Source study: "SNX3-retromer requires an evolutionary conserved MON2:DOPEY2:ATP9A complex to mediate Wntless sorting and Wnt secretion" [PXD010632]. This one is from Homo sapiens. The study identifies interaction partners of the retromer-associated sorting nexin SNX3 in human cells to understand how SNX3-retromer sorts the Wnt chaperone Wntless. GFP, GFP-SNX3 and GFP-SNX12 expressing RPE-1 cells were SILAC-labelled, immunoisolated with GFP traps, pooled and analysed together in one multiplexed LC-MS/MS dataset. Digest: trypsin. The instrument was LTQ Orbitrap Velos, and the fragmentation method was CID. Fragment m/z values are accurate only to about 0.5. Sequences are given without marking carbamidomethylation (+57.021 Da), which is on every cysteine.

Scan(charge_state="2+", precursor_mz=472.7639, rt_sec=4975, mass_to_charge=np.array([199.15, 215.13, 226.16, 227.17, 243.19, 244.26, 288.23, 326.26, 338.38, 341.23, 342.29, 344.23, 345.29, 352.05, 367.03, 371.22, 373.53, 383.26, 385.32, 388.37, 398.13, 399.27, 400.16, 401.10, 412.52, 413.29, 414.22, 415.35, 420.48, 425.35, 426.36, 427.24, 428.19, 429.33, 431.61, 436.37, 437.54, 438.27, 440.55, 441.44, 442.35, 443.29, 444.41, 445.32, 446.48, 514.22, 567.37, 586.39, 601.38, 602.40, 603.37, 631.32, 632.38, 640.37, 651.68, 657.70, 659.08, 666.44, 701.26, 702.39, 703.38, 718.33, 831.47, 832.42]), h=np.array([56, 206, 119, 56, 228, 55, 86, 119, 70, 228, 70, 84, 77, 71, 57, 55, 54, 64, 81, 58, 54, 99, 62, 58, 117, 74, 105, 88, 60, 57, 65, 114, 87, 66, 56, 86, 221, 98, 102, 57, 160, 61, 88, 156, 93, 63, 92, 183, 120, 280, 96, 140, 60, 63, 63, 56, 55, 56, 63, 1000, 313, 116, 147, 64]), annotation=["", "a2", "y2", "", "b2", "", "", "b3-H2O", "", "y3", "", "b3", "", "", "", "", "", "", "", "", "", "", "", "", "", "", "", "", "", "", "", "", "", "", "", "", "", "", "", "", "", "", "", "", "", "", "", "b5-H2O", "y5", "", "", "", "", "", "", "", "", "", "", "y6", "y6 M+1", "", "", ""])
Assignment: EITFLDAK[+8.0142] (almost certain, 99%)
Modified residues: a heavy SILAC label on K8
Calculated monoisotopic mass: 943.5106 Da
Error: +2.8 ppm
Explained intensity: 36%
Backbone bonds with an ion: 4 of 7
Source protein: Inverted formin-2 (INF2, Q27J81)
Residues: 629-636
Precursor neutral mass: 943.513 Da
Stretches of unproven order: E1-I2, F4-L5, A7-K8